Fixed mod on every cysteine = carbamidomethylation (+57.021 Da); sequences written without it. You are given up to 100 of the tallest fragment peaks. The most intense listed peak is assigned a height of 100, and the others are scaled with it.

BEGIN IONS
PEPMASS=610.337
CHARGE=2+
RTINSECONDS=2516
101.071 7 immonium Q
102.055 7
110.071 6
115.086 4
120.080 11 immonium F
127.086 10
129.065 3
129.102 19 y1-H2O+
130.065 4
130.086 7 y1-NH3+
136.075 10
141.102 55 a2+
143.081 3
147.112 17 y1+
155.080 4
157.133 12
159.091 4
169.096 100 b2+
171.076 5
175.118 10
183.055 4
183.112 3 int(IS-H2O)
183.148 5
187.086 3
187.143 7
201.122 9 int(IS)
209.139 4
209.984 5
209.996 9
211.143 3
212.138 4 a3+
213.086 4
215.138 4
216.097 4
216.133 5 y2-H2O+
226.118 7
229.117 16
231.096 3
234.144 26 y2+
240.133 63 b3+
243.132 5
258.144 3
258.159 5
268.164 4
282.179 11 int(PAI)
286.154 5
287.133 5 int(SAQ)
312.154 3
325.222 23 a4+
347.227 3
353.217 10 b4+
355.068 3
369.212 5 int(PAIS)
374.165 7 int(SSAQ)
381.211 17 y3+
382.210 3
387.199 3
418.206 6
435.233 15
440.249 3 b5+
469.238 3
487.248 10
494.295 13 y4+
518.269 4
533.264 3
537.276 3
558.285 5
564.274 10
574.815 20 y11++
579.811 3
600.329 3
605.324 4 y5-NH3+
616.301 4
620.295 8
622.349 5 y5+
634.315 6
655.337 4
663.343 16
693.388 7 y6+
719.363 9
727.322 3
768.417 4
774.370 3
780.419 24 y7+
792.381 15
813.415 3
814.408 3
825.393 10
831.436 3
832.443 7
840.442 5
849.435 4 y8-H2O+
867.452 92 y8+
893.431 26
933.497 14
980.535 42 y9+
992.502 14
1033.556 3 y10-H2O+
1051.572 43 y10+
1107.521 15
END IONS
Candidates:
1. APAISSAQIFSK 0.99
Modifications: none
Formula: C55H90N14O17
Backbone bonds with an ion: 11 of 11
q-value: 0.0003
Observed mass: 1218.659 Da
Residues whose order the peaks leave open: none

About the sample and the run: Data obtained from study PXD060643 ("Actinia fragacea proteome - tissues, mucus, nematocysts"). The sample was sourced from Actinia fragacea. Sample conditions: extract: SDT buffer protein extract, trypsin digest. Enzymatic digestion was performed using trypsin. What were the spectra measured on? Q Exactive HF.